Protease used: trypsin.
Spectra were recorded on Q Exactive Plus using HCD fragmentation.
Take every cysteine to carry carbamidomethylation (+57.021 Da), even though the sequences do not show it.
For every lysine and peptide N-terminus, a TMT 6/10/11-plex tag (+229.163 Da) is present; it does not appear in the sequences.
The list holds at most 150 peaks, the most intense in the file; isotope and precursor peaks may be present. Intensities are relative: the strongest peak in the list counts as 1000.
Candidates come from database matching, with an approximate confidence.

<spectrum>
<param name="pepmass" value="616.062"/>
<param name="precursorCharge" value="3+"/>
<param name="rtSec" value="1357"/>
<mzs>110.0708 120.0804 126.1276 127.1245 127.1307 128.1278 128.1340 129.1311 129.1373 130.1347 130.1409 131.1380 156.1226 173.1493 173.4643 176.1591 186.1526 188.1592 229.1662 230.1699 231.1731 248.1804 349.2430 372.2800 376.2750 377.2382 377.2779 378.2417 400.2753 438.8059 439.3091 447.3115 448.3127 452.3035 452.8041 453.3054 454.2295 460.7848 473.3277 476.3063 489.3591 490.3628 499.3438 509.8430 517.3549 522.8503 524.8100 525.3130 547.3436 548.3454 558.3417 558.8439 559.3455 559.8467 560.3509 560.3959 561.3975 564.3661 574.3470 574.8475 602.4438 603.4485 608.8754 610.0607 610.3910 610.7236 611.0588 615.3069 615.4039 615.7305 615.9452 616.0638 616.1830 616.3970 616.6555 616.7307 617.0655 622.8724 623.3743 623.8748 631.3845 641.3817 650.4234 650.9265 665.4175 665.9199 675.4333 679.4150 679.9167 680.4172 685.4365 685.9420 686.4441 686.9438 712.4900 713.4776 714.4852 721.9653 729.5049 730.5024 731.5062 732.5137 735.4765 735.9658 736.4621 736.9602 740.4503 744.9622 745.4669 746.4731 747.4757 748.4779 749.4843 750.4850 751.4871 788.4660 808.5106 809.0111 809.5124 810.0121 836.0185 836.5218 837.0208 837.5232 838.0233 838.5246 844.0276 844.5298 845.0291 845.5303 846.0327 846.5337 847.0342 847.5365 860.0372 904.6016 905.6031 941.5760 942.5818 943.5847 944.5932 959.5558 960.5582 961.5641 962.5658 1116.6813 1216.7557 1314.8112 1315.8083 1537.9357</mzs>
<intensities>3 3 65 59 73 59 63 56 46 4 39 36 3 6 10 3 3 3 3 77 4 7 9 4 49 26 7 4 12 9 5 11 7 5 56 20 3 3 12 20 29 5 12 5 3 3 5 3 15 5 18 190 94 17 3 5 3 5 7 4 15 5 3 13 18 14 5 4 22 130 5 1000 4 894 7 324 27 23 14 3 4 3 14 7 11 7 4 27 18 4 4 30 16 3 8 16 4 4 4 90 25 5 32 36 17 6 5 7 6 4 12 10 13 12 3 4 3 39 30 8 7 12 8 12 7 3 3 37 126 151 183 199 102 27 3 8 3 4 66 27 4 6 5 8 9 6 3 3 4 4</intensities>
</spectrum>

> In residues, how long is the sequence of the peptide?
Residues: 10.

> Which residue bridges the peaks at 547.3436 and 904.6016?
The gap equals 357.2580 and corresponds to lysine (K) with a TMT 6/10/11-plex tag, which has a residue mass of 357.2579.

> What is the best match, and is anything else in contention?
  FVAKPDQLIK	99%

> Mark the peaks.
{"120.0804": "immonium F", "126.1276": "reporter", "127.1245": "reporter", "127.1307": "reporter", "128.1278": "reporter", "128.1340": "reporter", "129.1311": "reporter", "129.1373": "reporter", "130.1347": "reporter", "130.1409": "reporter", "131.1380": "reporter", "230.1699": "tag ion", "231.1731": "tag ion isotope", "349.2430": "a1", "376.2750": "y1", "377.2382": "b1", "377.2779": "y1 isotope", "378.2417": "b1 isotope", "452.8041": "b4++", "453.3054": "b4++ isotope", "454.2295": "internal PDQL", "476.3063": "b2", "489.3591": "y2", "490.3628": "y2 isotope", "547.3436": "b3", "548.3454": "b3 isotope", "558.8439": "b6++", "559.3455": "b6++ isotope", "559.8467": "b6++ 2nd isotope", "560.3509": "b6++ 3rd isotope", "602.4438": "y3", "603.4485": "y3 isotope", "610.0607": "precursor-H2O+++", "610.3910": "precursor-NH3+++", "610.7236": "precursor-NH3+++ isotope", "611.0588": "precursor-NH3+++ 2nd isotope", "616.0638": "precursor+++", "616.3970": "precursor+++ isotope", "616.7307": "precursor+++ 2nd isotope", "617.0655": "precursor+++ 3rd isotope", "622.8724": "b7++", "623.3743": "b7++ isotope", "623.8748": "b7++ 2nd isotope", "641.3817": "internal AKPD", "650.4234": "y7++", "650.9265": "y7++ isotope", "679.4150": "b8++", "679.9167": "b8++ isotope", "680.4172": "b8++ 2nd isotope", "685.9420": "y8++", "686.4441": "y8++ isotope", "686.9438": "y8++ 2nd isotope", "712.4900": "y4-H2O", "713.4776": "y4-NH3", "714.4852": "y4-NH3 isotope", "730.5024": "y4", "731.5062": "y4 isotope", "732.5137": "y4 2nd isotope", "735.4765": "y9++", "845.5303": "y5", "904.6016": "b4", "905.6031": "b4 isotope", "942.5818": "y6", "943.5847": "y6 isotope", "944.5932": "y6 2nd isotope", "1116.6813": "b6"}

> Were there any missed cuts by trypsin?
There are none.

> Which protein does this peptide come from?
ATP citrate synthase (CTHT_0015970, G0S248, Chaetomium thermophilum), residues 74 to 83.

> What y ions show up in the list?
y1, y2, y3, y4, y5, y6, y7, y8 and y9.

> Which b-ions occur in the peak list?
b1, b2, b3, b4, b6, b7 and b8.